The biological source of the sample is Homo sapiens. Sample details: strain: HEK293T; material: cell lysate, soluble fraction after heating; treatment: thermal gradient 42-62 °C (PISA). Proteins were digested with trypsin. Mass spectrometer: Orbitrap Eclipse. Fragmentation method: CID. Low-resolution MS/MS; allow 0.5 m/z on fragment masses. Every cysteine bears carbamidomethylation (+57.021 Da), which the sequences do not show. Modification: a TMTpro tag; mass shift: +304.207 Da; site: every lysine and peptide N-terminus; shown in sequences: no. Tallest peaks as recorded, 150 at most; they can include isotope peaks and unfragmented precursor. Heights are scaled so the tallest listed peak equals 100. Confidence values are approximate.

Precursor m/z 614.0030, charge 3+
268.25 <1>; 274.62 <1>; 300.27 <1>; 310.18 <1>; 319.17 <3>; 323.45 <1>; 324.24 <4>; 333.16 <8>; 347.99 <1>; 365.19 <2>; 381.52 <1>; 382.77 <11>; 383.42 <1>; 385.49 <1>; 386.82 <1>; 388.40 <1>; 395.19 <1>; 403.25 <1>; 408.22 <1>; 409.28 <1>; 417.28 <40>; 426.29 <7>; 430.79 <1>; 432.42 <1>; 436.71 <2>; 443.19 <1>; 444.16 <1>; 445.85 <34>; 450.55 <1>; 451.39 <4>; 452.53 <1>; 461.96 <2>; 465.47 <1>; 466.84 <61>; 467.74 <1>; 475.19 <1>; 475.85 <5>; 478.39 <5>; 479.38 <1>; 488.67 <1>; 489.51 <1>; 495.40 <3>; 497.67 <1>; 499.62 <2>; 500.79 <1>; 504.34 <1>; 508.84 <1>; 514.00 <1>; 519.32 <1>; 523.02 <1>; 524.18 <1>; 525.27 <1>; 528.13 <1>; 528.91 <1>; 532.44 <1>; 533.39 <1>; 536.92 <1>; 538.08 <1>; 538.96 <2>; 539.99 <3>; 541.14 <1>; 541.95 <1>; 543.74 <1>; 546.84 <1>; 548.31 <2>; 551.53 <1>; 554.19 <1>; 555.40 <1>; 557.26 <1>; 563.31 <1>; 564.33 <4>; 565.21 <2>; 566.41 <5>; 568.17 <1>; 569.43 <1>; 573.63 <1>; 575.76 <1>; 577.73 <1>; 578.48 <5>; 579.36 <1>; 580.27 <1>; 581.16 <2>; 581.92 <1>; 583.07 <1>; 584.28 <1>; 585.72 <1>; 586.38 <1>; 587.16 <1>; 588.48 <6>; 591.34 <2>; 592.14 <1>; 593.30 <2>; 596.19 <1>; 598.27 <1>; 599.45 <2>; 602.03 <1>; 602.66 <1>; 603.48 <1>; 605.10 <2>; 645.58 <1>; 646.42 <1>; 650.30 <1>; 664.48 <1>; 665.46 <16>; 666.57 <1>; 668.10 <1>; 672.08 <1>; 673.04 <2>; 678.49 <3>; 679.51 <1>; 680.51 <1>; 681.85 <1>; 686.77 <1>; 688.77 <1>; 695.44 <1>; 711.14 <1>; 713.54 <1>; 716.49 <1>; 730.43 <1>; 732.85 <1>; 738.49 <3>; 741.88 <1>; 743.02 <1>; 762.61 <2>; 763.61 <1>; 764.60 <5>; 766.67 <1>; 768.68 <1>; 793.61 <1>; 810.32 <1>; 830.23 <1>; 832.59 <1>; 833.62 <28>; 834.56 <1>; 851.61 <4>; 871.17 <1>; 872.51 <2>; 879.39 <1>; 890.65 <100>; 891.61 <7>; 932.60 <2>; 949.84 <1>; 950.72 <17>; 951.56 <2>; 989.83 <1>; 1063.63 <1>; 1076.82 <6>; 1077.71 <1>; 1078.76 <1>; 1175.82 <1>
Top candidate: CTVVSVPDSLLW(+3.99)R, highly likely, 90%
Modifications: oxidation to kynurenine on W12
Calculated monoisotopic mass: 1838.9885 Da
Cleavages seen: 8 of 12
Fragment assignments: b4^2 382.77, y7^2 445.85, b6-H2O^2 466.84, b6^2 475.85, y3 478.39, y3 13C 479.38, y8^2 495.40, y9^2 538.96, b2 566.41, y10^2 588.48, b3 665.46, b3 13C 666.57, b10-H2O^2 673.04, y5 678.49, y5 13C 679.51, b11^2 738.49, b4 764.60, b5-H2O or b12^2 833.62, b5 851.61, y7 890.65, y7 13C 891.61, b6-H2O 932.60, b6 950.72, b6 13C 951.56, y9 1076.82, y9 13C 1077.71